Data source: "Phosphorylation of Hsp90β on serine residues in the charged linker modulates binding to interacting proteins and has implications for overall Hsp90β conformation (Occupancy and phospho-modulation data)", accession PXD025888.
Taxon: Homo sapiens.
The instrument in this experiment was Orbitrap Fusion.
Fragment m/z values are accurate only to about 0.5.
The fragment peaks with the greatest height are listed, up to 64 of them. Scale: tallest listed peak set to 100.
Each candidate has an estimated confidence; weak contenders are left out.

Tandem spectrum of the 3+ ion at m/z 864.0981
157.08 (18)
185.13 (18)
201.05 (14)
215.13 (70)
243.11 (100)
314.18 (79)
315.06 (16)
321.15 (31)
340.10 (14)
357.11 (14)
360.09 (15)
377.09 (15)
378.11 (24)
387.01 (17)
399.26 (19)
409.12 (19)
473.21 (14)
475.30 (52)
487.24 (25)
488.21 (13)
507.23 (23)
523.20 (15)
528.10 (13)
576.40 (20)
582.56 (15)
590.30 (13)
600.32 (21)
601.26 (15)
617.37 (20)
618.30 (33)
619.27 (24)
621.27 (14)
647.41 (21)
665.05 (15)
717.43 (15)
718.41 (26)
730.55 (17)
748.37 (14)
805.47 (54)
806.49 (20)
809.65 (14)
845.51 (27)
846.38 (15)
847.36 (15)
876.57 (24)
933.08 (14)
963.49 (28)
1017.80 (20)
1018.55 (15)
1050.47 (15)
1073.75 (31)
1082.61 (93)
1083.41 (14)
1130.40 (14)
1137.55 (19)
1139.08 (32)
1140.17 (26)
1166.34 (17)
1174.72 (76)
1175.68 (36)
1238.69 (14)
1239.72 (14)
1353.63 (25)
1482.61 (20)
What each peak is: 378.11 = y(3), 475.30 = y(4), 576.40 = y(5), 647.41 = y(6), 718.41 = y(7), 805.47 = y(8), 876.57 = y(9), 963.49 = y(10), 1050.47 = y(11), 1137.55 = y(12), 1353.63 = y(14), 1482.61 = y(15), 1082.61 = y(21)(2+), 1139.08 = y(22)(2+), 1174.72 = y(23)(2+), 243.11 = b(2), 314.18 = b(3), 1073.75 = y(21)-H2O(2+), 215.13 = a(2), 399.26 = a(4), 806.49 = y(8)+i
Best match: LEAIEDDSVK[+8.0142]ETDSSSASAATPSK[+8.0142]K[+8.0142] 99%
Modifications: a heavy SILAC label on K10, a heavy SILAC label on K24 and a heavy SILAC label on K25; Calculated mass: 2589.2719 Da; Error: +0.2 ppm; Residues the ladder does not order: L1-E2, E5-K10, T12-D13, S23-K25